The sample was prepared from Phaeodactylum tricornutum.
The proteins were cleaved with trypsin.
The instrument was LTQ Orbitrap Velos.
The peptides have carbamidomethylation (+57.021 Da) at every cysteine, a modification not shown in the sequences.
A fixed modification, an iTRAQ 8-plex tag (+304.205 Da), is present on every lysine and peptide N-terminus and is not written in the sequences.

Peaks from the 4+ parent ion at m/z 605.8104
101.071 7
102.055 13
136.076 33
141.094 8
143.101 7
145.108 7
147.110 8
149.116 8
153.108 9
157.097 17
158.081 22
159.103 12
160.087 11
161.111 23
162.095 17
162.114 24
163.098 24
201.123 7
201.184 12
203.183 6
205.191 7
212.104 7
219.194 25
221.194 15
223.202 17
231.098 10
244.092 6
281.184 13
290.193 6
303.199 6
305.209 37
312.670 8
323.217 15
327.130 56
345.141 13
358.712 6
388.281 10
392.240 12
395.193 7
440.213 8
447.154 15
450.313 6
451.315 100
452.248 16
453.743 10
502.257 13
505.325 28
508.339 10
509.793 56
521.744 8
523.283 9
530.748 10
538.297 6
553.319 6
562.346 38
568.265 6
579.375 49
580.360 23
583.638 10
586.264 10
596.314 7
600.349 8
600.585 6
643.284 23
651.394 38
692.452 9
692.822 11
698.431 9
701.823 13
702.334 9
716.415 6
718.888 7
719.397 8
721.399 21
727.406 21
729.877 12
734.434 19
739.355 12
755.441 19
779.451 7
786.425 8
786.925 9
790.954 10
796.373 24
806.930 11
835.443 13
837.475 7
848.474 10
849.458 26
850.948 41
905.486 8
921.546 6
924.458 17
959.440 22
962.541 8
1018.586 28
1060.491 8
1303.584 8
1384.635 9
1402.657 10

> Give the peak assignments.
mz,ion
451.315,y1
579.375,y2
290.193,y2(2+)
692.452,y3
921.546,y5
1018.586,y6
509.793,y6(2+)
452.248,b1
523.283,b2
739.355,b4
796.373,b5
959.440,b6
1060.491,b7
1303.584,b9
1402.657,b10
562.346,y2-17
1384.635,b10-18
327.130,internal PND
345.141,internal TEN
440.213,internal ENVP
101.071,imm(Q)
102.055,imm(E)
136.076,imm(Y)
305.209,whole tag

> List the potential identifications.
#1 M[Oxidation]ATDGYTENVPNDLQK - 0.99

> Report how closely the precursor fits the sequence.
From the calculated m/z, 605.8110, an error of -1.1 ppm follows.